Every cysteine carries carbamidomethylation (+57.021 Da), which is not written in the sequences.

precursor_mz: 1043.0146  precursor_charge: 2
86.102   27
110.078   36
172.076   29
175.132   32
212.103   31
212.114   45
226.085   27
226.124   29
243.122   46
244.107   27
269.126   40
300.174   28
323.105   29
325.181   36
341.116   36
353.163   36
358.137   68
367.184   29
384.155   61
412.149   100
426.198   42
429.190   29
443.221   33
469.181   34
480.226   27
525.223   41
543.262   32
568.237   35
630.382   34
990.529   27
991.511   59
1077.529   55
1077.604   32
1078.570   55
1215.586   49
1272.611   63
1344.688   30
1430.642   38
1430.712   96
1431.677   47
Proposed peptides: no reliable match
Measured neutral mass: 2084.015 Da

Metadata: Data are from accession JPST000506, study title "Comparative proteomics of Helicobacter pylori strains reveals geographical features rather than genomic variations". Experimental condition: organism: Helicobacter pylori. The digest was prepared with trypsin.